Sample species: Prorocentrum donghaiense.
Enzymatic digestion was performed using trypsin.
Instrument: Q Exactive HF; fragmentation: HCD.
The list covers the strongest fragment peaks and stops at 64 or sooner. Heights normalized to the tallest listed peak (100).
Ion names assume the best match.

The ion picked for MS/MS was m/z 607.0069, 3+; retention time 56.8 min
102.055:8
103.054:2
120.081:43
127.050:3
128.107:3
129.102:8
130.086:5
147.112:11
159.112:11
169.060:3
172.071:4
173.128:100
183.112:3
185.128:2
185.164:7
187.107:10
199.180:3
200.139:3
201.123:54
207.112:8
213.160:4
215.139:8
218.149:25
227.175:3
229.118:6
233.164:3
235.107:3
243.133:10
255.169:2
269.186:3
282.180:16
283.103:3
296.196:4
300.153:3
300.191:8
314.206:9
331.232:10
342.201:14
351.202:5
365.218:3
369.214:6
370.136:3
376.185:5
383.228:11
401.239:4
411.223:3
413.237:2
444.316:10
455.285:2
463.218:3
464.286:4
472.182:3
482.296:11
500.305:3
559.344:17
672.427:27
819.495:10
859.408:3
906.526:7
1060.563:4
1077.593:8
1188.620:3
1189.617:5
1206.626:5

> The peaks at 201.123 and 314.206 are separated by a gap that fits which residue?
The two peaks differ by 113.083; this matches leucine or isoleucine (L/I), residue mass 113.084.

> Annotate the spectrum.
102.06 [Imm-E], 120.08 [Imm-F], 129.10 [y1-H2O], 130.09 [y1-NH3], 147.11 [y1], 172.07 [int. GN], 173.13 [a2], 183.11 [b2-H2O], 185.13 [int. IA], 199.18 [int. LL-CO], 200.14 [y2-H2O], 201.12 [b2], 207.11 [int. SF-CO], 215.14 [int. LT], 218.15 [y2], 227.18 [int. LL], 229.12 [int. VE], 235.11 [int. SF], 282.18 [int. TVV-H2O], 296.20 [b3-H2O], 300.19 [int. TVV], 314.21 [b3], 331.23 [y3], 342.20 [int. LDL], 376.19 [int. FLD], 413.24 [int. DLIA], 444.32 [y4], 455.29 [int. LDLI], 463.22 [int. SFLD], 559.34 [y5], 672.43 [y6], 819.50 [y7], 906.53 [y8], 1060.56 [y10-NH3], 1077.59 [y10], 1188.62 [y11-H2O], 1189.62 [y11-NH3], 1206.63 [y11]

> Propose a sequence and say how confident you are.
SLLTVVEGNSFLDLIAK [90%]

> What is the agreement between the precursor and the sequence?
The expected m/z is 607.0119, making the error -8.2 ppm.